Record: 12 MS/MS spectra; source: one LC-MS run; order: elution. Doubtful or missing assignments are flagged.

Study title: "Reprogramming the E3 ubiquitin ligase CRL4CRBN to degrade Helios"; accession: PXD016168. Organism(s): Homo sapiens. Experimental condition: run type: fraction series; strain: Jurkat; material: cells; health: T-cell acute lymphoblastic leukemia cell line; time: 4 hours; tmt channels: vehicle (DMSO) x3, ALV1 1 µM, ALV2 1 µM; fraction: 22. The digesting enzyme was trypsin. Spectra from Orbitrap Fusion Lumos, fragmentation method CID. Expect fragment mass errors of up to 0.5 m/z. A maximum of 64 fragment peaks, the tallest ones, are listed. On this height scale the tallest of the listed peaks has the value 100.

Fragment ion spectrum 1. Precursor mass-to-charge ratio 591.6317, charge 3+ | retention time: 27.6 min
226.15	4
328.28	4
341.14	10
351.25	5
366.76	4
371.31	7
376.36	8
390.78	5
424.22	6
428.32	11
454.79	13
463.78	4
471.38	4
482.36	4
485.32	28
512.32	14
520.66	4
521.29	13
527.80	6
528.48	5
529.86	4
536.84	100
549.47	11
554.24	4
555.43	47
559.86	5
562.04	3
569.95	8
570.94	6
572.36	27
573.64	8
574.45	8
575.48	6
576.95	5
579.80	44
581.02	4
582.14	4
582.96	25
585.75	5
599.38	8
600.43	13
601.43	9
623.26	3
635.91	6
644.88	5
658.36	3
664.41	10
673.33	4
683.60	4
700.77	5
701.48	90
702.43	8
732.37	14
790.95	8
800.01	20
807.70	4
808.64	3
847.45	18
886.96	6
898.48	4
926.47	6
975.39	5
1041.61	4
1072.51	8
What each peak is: 366.76: y7²⁺, 371.31: y3, 424.22: y8²⁺, 428.32: y4, 471.38: b2, 485.32: y5, 512.32: b7-H2O²⁺, 521.29: b7²⁺, 536.84: y10²⁺, 555.43: y6-NH3, 572.36: y6, 600.43: b3, 644.88: b9²⁺, 664.41: b10-H2O²⁺, 701.48: b4, 702.43: b4 13C, 732.37: y7, 790.95: b13-H2O²⁺, 800.01: b13²⁺, 847.45: y8, 926.47: b6, 975.39: y9, 1041.61: b7, 1072.51: y10
Top candidate: (+229.16)-LQETPQDC(+57.02)SGGPVR (very strong)

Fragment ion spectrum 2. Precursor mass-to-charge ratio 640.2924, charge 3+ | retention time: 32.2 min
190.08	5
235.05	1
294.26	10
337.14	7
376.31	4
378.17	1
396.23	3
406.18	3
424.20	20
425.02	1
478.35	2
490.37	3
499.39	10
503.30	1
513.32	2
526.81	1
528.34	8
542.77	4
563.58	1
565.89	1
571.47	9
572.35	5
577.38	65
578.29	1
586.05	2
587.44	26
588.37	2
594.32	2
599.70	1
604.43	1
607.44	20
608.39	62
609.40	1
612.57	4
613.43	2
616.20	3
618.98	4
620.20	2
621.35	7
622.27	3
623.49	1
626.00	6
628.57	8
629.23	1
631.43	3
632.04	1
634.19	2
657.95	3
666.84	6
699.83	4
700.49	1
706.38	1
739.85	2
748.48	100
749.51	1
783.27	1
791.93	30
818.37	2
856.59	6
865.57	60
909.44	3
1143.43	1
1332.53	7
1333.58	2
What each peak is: 190.08: b1, 294.26: y3²⁺, 337.14: b2, 376.31: y1, 396.23: a3, 406.18: b3-H2O, 424.20: b3, 425.02: b3 13C, 490.37: y2, 499.39: y11³⁺, 528.34: y12³⁺, 571.47: y13-H2O³⁺, 577.38: y13³⁺, 587.44: y3, 588.37: y3 13C, 607.44: y8²⁺, 631.43: b10²⁺, 657.95: b11-H2O²⁺, 666.84: b11²⁺, 699.83: y10²⁺, 748.48: y11²⁺, 791.93: y12²⁺, 856.59: y13-H2O²⁺, 865.57: y13²⁺, 1332.53: b11, 1333.58: b11 13C
Top candidate: (+42.01)-M(+15.99)FSPGQEEHC(+57.02)APNK(+229.16) (very strong)

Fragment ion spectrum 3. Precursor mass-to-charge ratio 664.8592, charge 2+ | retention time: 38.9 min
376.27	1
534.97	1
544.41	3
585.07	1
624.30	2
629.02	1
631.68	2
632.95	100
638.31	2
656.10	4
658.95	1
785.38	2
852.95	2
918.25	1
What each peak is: 544.41: y3, 656.10: parent-H2O²⁺, 785.38: b4
Top candidate: (+229.16)-NYMM(+15.99)PAK(+229.16) (moderate) or (+229.16)-NYM(+15.99)MPAK(+229.16) (very weak)
Too few site-determining ions to place the modification firmly.

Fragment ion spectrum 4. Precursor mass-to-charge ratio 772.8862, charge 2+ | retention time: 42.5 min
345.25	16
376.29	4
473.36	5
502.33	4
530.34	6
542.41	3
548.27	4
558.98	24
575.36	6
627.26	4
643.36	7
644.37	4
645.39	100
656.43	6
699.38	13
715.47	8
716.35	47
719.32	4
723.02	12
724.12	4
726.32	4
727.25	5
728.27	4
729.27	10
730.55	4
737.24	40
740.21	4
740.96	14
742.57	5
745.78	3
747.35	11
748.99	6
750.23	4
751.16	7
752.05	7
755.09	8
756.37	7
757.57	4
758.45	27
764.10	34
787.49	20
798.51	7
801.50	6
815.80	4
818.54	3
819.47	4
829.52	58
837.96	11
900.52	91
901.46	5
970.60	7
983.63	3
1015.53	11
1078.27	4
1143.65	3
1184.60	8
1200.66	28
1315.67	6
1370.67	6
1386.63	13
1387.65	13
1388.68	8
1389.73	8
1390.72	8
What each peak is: 345.25: b1, 502.33: a3, 530.34: b3, 627.26: b4-H2O, 645.39: b4, 699.38: y6-NH3, 716.35: y6, 730.55: a5, 758.45: b5, 764.10: parent-H2O²⁺, 787.49: y7, 801.50: a6, 829.52: b6, 900.52: y8, 901.46: y8 13C, 983.63: b8, 1015.53: y9, 1143.65: y10, 1184.60: b10, 1200.66: y11, 1370.67: b11
Top candidate: (+229.16)-DGQDIAPGSNWR (very strong)

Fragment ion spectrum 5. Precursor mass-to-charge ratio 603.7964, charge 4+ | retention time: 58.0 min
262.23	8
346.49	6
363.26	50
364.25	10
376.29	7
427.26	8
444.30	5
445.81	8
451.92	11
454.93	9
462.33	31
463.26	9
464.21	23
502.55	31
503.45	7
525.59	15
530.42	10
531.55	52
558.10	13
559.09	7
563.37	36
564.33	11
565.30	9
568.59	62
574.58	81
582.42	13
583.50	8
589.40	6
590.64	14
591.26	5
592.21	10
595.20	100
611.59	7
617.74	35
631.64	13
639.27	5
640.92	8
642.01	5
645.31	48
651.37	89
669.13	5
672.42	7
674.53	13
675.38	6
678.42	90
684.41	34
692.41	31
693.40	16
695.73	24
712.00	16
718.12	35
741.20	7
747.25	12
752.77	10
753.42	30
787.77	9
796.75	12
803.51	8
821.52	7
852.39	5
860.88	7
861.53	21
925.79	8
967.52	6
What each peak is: 262.23: y2, 363.26: y3, 364.25: y3 13C, 444.30: y4-H2O, 451.92: b6²⁺, 454.93: y8²⁺, 462.33: y4, 463.26: y4 13C, 464.21: b10³⁺, 502.55: b11³⁺, 531.55: b12³⁺, 558.10: b8²⁺, 563.37: y5, 564.33: y5 13C, 574.58: b13³⁺, 617.74: b14³⁺, 631.64: b9²⁺, 640.92: y11-H2O²⁺, 651.37: b15³⁺, 684.41: b16³⁺, 692.41: y6, 693.40: y6 13C, 695.73: b10²⁺, 718.12: b17³⁺, 752.77: b11²⁺, 796.75: b12²⁺, 821.52: y7, 860.88: b13²⁺, 925.79: b14²⁺
Top candidate: (+229.16)-GIHDHLPDFQDSEETVTSR (very strong)

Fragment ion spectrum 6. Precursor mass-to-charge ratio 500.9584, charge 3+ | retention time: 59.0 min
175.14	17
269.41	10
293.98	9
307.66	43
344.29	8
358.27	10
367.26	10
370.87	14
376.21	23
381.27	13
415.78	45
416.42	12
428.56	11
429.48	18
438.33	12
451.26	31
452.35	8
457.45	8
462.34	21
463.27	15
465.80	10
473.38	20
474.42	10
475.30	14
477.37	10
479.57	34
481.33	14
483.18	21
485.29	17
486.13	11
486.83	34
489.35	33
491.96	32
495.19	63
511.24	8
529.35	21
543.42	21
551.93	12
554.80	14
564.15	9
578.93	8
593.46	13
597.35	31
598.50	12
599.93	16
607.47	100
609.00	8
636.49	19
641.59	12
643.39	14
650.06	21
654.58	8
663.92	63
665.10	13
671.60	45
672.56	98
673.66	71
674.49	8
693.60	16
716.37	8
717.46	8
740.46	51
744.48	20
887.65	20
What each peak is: 175.14: y1, 307.66: b3²⁺, 344.29: b1, 370.87: y6²⁺, 381.27: b4²⁺, 416.42: y3, 486.83: b6²⁺, 495.19: parent-H2O³⁺, 511.24: y4-H2O, 529.35: y4, 543.42: b7²⁺, 597.35: b3-NH3, 598.50: b3-NH3 13C, 607.47: b8²⁺, 643.39: y5, 663.92: b9²⁺, 740.46: y6, 744.48: b4-NH3, 887.65: y7
Top candidate: (+229.16)-NNRFPNLQLR (very strong)

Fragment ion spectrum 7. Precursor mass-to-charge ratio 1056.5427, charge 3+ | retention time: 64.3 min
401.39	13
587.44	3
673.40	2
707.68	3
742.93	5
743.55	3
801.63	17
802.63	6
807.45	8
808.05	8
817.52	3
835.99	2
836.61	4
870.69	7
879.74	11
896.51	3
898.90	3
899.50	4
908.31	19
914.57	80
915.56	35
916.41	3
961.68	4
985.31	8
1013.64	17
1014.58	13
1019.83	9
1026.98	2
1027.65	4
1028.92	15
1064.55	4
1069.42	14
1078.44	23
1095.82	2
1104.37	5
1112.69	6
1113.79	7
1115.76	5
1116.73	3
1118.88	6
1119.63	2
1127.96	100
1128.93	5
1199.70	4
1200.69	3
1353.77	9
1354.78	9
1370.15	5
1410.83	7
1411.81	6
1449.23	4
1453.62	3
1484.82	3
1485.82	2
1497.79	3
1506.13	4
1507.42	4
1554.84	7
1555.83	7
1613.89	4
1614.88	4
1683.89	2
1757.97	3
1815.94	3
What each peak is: 401.39: b3²⁺, 587.44: b1, 673.40: y7, 801.63: b3, 802.63: b3 13C, 817.52: y9, 835.99: b13²⁺, 879.74: b14²⁺, 896.51: y10-H2O, 908.31: b15²⁺, 914.57: y10, 915.56: y10 13C, 961.68: b4, 985.31: b17²⁺, 1013.64: y11, 1014.58: y11 13C, 1019.83: b18-H2O²⁺, 1028.92: b18²⁺, 1069.42: b19-H2O²⁺, 1078.44: b19²⁺, 1104.37: y26²⁺, 1112.69: y12, 1115.76: b6, 1116.73: b6 13C, 1127.96: b20²⁺, 1199.70: y13, 1200.69: y13 13C, 1353.77: y15, 1354.78: y15 13C, 1410.83: y16, 1411.81: y16 13C, 1484.82: b11, 1485.82: b11 13C, 1554.84: y18, 1555.83: y18 13C, 1613.89: b12, 1614.88: b12 13C, 1683.89: y19, 1757.97: b14
Top candidate: (+229.16)-K(+229.16)VDC(+57.02)PGPGSGAEGSGPGSVVPGSSGVGTPR (very strong)

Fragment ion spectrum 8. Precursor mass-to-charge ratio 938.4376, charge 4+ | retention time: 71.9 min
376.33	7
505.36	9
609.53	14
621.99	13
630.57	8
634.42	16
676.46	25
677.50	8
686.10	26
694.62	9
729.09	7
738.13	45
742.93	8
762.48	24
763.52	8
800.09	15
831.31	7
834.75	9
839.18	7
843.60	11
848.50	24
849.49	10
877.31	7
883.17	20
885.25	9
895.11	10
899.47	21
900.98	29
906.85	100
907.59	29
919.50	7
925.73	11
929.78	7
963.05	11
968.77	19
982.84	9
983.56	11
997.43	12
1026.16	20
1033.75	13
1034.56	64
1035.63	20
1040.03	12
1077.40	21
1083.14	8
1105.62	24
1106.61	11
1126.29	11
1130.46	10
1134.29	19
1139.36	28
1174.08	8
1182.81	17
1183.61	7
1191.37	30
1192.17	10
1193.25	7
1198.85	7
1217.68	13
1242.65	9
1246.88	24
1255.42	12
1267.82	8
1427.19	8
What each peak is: 376.33: y1, 505.36: y2, 609.53: y8²⁺, 621.99: b10²⁺, 634.42: y3, 676.46: b4, 677.50: b4 13C, 686.10: b11²⁺, 694.62: y10²⁺, 738.13: y11²⁺, 742.93: b12²⁺, 762.48: y4, 763.52: y4 13C, 800.09: b13²⁺, 839.18: y13²⁺, 843.60: b14²⁺, 848.50: b6, 849.49: b6 13C, 899.47: y5, 906.85: y23³⁺, 919.50: b7, 968.77: y25³⁺, 997.43: b27³⁺, 1026.16: y27³⁺, 1033.75: y17²⁺, 1034.56: b8, 1035.63: b8 13C, 1083.14: b29³⁺, 1105.62: b9, 1106.61: b9 13C, 1134.29: y19²⁺, 1139.36: b20²⁺, 1182.81: b21²⁺, 1191.37: y20²⁺, 1217.68: y8, 1242.65: b10, 1255.42: y21²⁺, 1267.82: b23²⁺
Top candidate: (+229.16)-AFLDGDADAHQNNSTSSNSDSGIGNFHQEEK(+229.16) (very strong)

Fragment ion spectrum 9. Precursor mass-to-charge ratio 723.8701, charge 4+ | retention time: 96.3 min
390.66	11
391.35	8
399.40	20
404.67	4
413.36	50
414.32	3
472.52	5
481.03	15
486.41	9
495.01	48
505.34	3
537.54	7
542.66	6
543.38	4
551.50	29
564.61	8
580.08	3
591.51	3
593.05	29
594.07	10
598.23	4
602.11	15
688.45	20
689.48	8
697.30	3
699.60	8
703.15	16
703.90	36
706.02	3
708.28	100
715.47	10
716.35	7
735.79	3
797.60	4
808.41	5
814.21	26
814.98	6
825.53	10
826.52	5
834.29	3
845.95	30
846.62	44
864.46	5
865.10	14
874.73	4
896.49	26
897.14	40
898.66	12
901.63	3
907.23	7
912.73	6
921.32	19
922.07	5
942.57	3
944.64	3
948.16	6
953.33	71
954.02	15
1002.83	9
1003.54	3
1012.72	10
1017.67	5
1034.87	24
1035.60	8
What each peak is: 413.36: b5²⁺, 495.01: b6²⁺, 505.34: y5, 551.50: b7²⁺, 602.11: b8²⁺ or y6-NH3, 688.45: b4, 689.48: b4 13C, 808.41: b5-NH3, 825.53: b5, 826.52: b5 13C, 845.95: y13²⁺, 896.49: y14²⁺, 953.33: y15²⁺, 1034.87: y16²⁺
Top candidate: (+229.16)-IC(+57.02)ANHYITPMM(+15.99)ELK(+229.16)PNAGSDR (moderate) or (+229.16)-IC(+57.02)ANHYITPM(+15.99)MELK(+229.16)PNAGSDR (very weak)
Too few site-determining ions to place the modification firmly.

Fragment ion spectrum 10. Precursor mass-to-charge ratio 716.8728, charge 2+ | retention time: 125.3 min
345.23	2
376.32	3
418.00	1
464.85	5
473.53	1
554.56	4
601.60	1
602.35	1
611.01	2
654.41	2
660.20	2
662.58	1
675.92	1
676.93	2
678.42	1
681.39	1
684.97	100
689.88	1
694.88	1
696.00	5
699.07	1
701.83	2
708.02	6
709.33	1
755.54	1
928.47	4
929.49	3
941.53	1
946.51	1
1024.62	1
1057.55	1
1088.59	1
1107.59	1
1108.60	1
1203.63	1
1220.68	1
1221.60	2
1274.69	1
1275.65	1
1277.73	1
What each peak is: 376.32: y1, 660.20: b3-H2O, 708.02: parent-H2O²⁺, 1057.55: b6
Top candidate: (+229.16)-DM(+15.99)WTFMK(+229.16) (strong)

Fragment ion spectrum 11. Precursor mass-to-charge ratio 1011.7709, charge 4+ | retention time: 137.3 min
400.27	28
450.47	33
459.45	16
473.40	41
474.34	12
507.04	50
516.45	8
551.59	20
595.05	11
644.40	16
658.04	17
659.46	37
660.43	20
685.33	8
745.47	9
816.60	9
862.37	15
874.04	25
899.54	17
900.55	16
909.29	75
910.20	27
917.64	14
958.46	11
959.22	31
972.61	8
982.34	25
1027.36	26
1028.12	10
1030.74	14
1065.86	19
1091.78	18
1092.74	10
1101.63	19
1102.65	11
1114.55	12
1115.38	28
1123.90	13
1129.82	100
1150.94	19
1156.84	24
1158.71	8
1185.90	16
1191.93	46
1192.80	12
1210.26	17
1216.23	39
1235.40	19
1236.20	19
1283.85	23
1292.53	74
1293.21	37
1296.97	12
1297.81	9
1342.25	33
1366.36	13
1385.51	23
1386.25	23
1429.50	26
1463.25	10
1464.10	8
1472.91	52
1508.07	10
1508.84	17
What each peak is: 400.27: b2, 473.40: y2, 474.34: y2 13C, 551.59: y8²⁺ or b9²⁺, 644.40: b4, 658.04: y10²⁺, 659.46: y4, 660.43: y4 13C, 685.33: y17³⁺, 745.47: b5, 816.60: b6, 899.54: b7-H2O, 909.29: y15²⁺, 917.64: b7, 972.61: y7, 1027.36: y17²⁺, 1030.74: b8, 1091.78: y18²⁺, 1101.63: y8 or b9, 1114.55: b20²⁺, 1191.93: y20²⁺, 1235.40: y21²⁺ or b23-H2O²⁺, 1292.53: y22²⁺, 1385.51: y24²⁺ or b26-H2O²⁺, 1463.25: b27-H2O²⁺ or y26-H2O²⁺, 1508.07: y27²⁺
Top candidate: (+229.16)-GIPFTATLASSSVNSAEEHVASTNEGREPTDSVPK(+229.16) (very strong)

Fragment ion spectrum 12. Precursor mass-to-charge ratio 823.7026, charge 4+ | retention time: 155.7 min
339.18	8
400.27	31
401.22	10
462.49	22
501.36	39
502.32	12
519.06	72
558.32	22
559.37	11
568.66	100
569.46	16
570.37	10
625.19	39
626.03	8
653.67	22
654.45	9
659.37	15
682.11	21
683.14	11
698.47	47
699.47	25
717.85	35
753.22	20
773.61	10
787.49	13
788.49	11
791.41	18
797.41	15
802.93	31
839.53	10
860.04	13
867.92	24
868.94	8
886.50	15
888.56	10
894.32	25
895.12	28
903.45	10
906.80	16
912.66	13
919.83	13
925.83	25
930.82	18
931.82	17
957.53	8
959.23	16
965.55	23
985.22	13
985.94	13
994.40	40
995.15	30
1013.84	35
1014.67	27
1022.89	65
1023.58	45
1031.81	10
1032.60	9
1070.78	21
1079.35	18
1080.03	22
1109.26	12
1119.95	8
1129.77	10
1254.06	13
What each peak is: 400.27: y3, 401.22: y3 13C, 501.36: y4, 502.32: y4 13C, 519.06: b8²⁺, 558.32: y5, 559.37: y5 13C, 659.37: y6, 698.47: b5, 699.47: b5 13C, 787.49: y7, 867.92: b16²⁺, 886.50: y8, 894.32: b17-H2O²⁺ or y18²⁺, 957.53: y9, 965.55: y20²⁺, 994.40: y21²⁺ or b19-H2O²⁺, 1022.89: y22²⁺ or b20-H2O²⁺, 1031.81: b20²⁺, 1079.35: y23²⁺, 1129.77: y11
Top candidate: (+229.16)-SPGVQPQLVLGGAAQTASLGTATAVQTGTPQR (strong)